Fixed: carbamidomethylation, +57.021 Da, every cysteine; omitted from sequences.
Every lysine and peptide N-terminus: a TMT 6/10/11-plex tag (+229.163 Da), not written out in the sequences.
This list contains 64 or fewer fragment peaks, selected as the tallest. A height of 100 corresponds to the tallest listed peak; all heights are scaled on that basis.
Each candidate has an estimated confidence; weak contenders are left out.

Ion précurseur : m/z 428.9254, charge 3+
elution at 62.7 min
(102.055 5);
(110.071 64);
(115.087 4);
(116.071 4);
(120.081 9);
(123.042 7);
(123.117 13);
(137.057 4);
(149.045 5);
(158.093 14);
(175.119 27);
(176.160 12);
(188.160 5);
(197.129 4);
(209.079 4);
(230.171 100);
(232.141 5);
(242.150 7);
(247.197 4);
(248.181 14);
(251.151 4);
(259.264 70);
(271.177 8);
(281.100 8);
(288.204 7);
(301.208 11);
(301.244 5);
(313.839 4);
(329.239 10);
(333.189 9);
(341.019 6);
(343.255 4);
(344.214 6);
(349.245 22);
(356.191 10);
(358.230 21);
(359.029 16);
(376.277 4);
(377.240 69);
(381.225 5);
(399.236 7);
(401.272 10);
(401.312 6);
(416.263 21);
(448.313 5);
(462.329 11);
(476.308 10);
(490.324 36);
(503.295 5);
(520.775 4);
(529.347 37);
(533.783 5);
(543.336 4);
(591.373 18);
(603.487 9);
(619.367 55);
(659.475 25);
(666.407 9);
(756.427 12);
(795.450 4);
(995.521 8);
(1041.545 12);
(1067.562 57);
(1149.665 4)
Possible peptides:
  FLEHLQLR: 0.50
  FLEHIQLR: 0.50
Precursor neutral mass: 1283.754 Da
Annotated peaks for the leading candidate:
(102.055 5) immonium E;
(110.071 64) immonium H;
(115.087 4) n/a;
(116.071 4) n/a;
(120.081 9) immonium F;
(123.042 7) n/a;
(123.117 13) n/a;
(137.057 4) n/a;
(149.045 5) n/a;
(158.093 14) y1-NH3;
(175.119 27) y1;
(176.160 12) n/a;
(188.160 5) n/a;
(197.129 4) n/a;
(209.079 4) n/a;
(230.171 100) cleaved tag;
(232.141 5) n/a;
(242.150 7) internal LQ;
(247.197 4) n/a;
(248.181 14) n/a;
(251.151 4) internal HL;
(259.264 70) n/a;
(271.177 8) y2-NH3;
(281.100 8) n/a;
(288.204 7) y2;
(301.208 11) n/a;
(301.244 5) n/a;
(313.839 4) n/a;
(329.239 10) n/a;
(333.189 9) n/a;
(341.019 6) n/a;
(343.255 4) n/a;
(344.214 6) n/a;
(349.245 22) a1;
(356.191 10) n/a;
(358.230 21) n/a;
(359.029 16) n/a;
(376.277 4) n/a;
(377.240 69) b1;
(381.225 5) n/a;
(399.236 7) y3-NH3;
(401.272 10) n/a;
(401.312 6) n/a;
(416.263 21) y3;
(448.313 5) n/a;
(462.329 11) a2;
(476.308 10) n/a;
(490.324 36) b2;
(503.295 5) n/a;
(520.775 4) n/a;
(529.347 37) y4;
(533.783 5) n/a;
(543.336 4) n/a;
(591.373 18) a3;
(603.487 9) n/a;
(619.367 55) b3;
(659.475 25) n/a;
(666.407 9) y5;
(756.427 12) b4;
(795.450 4) y6;
(995.521 8) n/a;
(1041.545 12) n/a;
(1067.562 57) n/a;
(1149.665 4) n/a

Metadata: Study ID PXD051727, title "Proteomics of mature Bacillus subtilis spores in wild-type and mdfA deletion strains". Material from Bacillus subtilis PY79 was analysed. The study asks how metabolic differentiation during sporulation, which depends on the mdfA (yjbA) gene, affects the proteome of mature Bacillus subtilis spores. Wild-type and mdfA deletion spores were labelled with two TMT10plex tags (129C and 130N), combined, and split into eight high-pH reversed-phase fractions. Conditions of this sample: strain: PY79; material: mature spores; extract: high pH reversed-phase peptide fraction; fraction: 6. The peptides come from proteins digested with trypsin. Recorded on Orbitrap Fusion.